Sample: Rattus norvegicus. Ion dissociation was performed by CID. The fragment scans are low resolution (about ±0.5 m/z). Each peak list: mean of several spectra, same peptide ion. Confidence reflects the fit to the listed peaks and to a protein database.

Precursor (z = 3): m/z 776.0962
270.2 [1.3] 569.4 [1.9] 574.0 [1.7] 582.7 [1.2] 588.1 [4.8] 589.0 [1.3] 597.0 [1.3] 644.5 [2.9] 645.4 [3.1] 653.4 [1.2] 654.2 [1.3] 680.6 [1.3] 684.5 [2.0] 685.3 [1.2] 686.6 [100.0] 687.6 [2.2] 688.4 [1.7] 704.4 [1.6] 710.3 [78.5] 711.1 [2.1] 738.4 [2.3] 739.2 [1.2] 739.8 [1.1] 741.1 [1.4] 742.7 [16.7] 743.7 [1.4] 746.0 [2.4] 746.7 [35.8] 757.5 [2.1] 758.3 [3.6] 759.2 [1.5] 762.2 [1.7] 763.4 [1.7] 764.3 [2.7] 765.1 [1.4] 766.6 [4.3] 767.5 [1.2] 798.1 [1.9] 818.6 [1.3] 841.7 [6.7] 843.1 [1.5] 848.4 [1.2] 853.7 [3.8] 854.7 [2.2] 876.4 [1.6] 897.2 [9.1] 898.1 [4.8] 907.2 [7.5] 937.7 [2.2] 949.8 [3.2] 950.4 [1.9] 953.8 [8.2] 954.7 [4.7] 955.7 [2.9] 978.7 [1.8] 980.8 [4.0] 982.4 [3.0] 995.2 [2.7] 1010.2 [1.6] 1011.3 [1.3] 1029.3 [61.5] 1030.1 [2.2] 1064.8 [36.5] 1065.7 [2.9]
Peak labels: 841.7 = y14²⁺, 907.2 = y15²⁺, 980.8 = y16²⁺, 1029.3 = y17²⁺, 686.6 = y17³⁺, 1064.8 = y18²⁺, 710.3 = y18³⁺, 645.4 = b6
Call: VVAPFMSNIPLLLYPQDRPR
Chance of being right: 0.90
Elemental formula: C108H172N28O27S; Theoretical neutral mass: 2325.2667 Da; Protein: Prosaposin (Psap, P10960); Residues: 166-185